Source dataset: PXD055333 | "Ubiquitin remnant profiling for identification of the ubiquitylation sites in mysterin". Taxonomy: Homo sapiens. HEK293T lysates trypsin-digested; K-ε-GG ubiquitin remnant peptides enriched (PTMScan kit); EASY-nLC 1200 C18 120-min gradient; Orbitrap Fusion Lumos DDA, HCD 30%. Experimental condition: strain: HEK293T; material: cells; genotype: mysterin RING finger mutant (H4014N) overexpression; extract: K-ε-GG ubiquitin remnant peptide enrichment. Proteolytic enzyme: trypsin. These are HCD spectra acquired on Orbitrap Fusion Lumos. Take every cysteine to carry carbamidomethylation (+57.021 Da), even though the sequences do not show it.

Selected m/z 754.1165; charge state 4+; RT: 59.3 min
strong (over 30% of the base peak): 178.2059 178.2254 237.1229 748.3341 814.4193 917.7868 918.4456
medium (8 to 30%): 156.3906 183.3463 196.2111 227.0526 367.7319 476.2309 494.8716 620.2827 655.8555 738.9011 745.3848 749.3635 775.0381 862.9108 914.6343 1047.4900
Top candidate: TYEEGLKHEANNPQLK[+114.0429]EGLQNMEAR 80%; else TYEEGLK[+114.0429]HEANNPQLKEGLQNMEAR 5%
Localization is not certain.
Protein match: Stress-induced-phosphoprotein 1 (STIP1, P31948)
Position in protein: 94-118
Species: Homo sapiens
Neutral mass: 3012.437 Da
Labelled peaks (first sequence): 237.1229 a2; 620.2827 y5; 748.3341 y6; 814.4193 y13(2+); 862.9108 b15(2+); 918.4456 y8; 1047.4900 y9